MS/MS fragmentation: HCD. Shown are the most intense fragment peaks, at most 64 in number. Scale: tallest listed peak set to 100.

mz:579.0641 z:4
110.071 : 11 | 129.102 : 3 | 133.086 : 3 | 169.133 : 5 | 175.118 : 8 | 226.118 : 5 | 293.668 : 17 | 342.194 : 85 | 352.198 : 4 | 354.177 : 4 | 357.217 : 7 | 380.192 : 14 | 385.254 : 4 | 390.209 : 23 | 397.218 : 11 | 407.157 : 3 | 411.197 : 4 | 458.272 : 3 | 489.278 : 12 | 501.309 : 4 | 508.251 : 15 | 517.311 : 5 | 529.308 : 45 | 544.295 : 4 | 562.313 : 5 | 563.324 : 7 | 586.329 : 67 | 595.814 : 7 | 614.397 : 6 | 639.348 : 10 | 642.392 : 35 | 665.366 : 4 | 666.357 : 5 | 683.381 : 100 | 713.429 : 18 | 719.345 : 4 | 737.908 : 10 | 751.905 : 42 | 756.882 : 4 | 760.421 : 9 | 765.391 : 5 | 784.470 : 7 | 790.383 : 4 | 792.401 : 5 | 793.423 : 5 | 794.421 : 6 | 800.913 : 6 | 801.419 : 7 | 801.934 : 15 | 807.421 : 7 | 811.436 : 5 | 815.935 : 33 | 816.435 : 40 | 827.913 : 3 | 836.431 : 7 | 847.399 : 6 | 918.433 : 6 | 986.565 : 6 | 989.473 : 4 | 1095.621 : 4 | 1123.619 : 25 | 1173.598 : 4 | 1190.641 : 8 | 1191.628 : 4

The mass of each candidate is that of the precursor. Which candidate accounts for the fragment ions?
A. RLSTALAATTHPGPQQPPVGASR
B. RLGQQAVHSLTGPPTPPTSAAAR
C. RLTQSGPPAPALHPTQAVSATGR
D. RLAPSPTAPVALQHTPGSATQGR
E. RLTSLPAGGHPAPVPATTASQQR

It is A, RLSTALAATTHPGPQQPPVGASR. b and y ions with a match: 24 for A, 2 for B, 3 for C, 1 for D and 3 for E.

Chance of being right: 99%
Fragment annotation: y1+ at 175.118, y4+ at 390.209, y5+ at 489.278, y6+ at 586.329, y6++ at 293.668, y7+ at 683.381, y7++ at 342.194, y8+ at 811.436, y12++ at 595.814, y15++ at 765.391, y16++ at 800.913, y17++ at 836.431, b4+ at 458.272, b5+ at 529.308, b6+ at 642.392, b7+ at 713.429, b8+ at 784.470, b10+ at 986.565, b11+ at 1123.619, b11++ at 562.313, b13++ at 639.348, b15++ at 751.905, b16++ at 815.935, b16+++ at 544.295, y7-H2O+ at 665.366, y7-NH3+ at 666.357, y8-H2O+ at 793.423, y8-NH3+ at 794.421, y8-H2O++ at 397.218, y12-NH3+ at 1173.598, y15-NH3++ at 756.882, y16-NH3++ at 792.401, y17-NH3++ at 827.913, b16-NH3++ at 807.421, a5+ at 501.309, a6+ at 614.397, a11+ at 1095.621, int PQ at 226.118, int PQQ at 354.177, int PGPQ at 380.192, int ATTH at 411.197, int PGPQQ at 508.251, H immonium at 110.071, y16++ isotope at 801.419, b16++ isotope at 816.435